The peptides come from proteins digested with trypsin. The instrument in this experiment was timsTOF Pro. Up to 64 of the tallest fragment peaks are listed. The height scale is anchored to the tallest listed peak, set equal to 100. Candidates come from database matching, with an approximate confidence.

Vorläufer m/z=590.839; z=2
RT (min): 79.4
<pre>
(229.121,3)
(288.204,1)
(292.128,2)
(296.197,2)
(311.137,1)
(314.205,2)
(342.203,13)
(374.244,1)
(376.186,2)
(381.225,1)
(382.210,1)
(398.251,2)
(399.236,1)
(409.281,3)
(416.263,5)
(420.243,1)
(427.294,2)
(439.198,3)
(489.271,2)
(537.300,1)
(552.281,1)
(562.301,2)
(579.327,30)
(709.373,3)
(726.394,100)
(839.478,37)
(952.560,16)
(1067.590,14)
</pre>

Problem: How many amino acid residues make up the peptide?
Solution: 9 residues in total.

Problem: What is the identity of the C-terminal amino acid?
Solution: Arginine, symbol R.

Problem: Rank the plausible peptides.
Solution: LDLIFYQLR
Estimated confidence: 0.99

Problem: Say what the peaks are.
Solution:
| m/z | ion |
|---|---|
| 288.204 | y2 |
| 416.263 | y3 |
| 579.327 | y4 |
| 726.394 | y5 |
| 839.478 | y6 |
| 420.243 | y6²⁺ |
| 952.560 | y7 |
| 1067.590 | y8 |
| 229.121 | b2 |
| 342.203 | b3 |
| 398.251 | y3-H2O |
| 399.236 | y3-NH3 |
| 562.301 | y4-NH3 |
| 709.373 | y5-NH3 |
| 314.205 | a3 |
| 292.128 | int YQ |
| 374.244 | int LIF |
| 439.198 | int FYQ |
| 489.271 | int DLIF |
| 552.281 | int IFYQ |

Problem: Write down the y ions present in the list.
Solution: y2, y3, y4, y5, y6, y7 and y8.